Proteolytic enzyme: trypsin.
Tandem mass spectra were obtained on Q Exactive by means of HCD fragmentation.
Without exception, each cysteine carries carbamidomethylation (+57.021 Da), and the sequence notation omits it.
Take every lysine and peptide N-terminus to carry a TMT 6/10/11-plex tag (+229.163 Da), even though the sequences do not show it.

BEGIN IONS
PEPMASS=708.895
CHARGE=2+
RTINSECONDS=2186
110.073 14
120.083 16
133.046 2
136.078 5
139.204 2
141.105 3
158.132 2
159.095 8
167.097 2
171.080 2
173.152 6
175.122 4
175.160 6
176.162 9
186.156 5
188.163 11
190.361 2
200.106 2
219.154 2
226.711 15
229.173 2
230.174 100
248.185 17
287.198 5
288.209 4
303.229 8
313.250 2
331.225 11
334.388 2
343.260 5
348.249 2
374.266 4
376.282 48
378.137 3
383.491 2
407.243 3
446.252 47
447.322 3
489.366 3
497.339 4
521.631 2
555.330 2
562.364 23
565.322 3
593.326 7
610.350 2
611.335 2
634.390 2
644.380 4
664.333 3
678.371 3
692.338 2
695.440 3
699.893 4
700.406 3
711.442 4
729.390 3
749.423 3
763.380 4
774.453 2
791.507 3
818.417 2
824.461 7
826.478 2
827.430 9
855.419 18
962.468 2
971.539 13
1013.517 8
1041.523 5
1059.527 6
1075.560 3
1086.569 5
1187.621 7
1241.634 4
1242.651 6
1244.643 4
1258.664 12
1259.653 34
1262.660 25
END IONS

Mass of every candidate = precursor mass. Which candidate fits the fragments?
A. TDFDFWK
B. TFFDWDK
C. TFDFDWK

Candidate A: TDFDFWK.

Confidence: secure
Peaks accounted for:
376.282 y1
562.364 y2
824.461 y4
971.539 y5
1086.569 y6
331.225 b1
446.252 b2
593.326 b3
855.419 b5
1041.523 b6
303.229 a1
565.322 a3
827.430 a5
1013.517 a6
699.893 precursor-H2O++
378.137 int(DFD)
120.083 immonium F
159.095 immonium W
230.174 cleaved tag
700.406 precursor-H2O++ iso1